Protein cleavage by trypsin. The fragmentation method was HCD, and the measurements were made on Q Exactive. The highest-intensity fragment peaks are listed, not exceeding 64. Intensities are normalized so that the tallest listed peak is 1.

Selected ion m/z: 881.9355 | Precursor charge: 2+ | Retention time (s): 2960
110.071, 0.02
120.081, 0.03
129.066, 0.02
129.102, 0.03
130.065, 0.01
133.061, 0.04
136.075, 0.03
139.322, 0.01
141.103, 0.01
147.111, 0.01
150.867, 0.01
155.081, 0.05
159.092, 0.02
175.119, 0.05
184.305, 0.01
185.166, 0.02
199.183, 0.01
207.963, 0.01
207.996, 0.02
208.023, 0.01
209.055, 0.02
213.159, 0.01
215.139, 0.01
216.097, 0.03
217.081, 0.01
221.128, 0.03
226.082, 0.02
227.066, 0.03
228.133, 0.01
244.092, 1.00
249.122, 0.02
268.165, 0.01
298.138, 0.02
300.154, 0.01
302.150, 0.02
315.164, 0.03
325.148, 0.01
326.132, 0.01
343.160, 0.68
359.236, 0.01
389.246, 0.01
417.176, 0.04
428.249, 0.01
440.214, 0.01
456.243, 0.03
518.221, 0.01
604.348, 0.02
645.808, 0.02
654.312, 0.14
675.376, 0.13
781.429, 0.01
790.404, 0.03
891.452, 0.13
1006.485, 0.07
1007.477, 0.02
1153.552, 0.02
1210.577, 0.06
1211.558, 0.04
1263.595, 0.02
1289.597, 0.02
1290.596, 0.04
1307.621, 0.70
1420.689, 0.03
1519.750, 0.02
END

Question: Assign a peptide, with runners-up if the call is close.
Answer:
  DQVIPGFDTDATNTLR (99%)

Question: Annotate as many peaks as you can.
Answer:
175.119  y(1)
389.246  y(3)
604.348  y(5)
675.376  y(6)
790.404  y(7)
891.452  y(8)
1006.485  y(9)
1153.552  y(10)
1210.577  y(11)
1307.621  y(12)
654.312  y(12)++
1420.689  y(13)
1519.750  y(14)
244.092  b(2)
343.160  b(3)
456.243  b(4)
1289.597  y(12)-H2O
1290.596  y(12)-NH3
645.808  y(12)-NH3++
226.082  b(2)-H2O
227.066  b(2)-NH3
325.148  b(3)-H2O
326.132  b(3)-NH3
216.097  a(2)
315.164  a(3)
428.249  a(4)
155.081  internal-PG
185.166  internal-VI-CO
213.159  internal-VI
215.139  internal-TL
217.081  internal-DT
228.133  internal-QV
268.165  internal-IPG
302.150  internal-PGF
417.176  internal-PGFD
518.221  internal-PGFDT
120.081  imm F

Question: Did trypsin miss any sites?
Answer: Count: 0.